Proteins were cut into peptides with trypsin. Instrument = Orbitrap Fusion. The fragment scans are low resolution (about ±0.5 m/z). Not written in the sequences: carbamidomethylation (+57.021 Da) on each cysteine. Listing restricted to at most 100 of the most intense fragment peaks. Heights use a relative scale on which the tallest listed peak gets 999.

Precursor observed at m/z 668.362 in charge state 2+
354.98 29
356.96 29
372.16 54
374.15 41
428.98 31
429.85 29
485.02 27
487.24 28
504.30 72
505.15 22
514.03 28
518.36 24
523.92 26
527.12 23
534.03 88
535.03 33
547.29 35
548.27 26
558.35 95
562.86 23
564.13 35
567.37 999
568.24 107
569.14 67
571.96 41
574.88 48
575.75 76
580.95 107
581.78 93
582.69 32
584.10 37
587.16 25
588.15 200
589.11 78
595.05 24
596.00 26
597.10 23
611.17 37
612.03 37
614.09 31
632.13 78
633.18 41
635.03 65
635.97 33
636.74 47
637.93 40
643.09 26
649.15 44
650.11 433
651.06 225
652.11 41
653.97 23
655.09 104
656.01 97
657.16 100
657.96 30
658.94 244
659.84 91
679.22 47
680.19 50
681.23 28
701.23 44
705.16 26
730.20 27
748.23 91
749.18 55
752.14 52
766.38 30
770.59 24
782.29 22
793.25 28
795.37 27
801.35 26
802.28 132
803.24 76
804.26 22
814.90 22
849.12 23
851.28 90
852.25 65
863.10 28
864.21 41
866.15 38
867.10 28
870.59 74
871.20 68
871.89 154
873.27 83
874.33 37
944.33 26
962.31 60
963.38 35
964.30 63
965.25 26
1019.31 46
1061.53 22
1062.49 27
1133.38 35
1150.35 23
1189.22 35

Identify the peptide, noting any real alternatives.
1) SDPYATLTIGGIK - almost certain

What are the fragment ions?
374.15 is y4; 534.03 is b5; 535.03 is b5 iso1; 558.35 is y11-H2O++; 567.37 is y11++; 588.15 is y6; 589.11 is y6 iso1; 635.03 is b6; 635.97 is b6 iso1; 658.94 is precursor-H2O++; 701.23 is y7; 730.20 is b7-H2O; 748.23 is b7; 749.18 is b7 iso1; 802.28 is y8; 803.24 is y8 iso1; 849.12 is b8; 873.27 is y9; 874.33 is y9 iso1; 944.33 is b9-H2O; 962.31 is b9; 963.38 is b9 iso1; 1019.31 is b10; 1133.38 is y11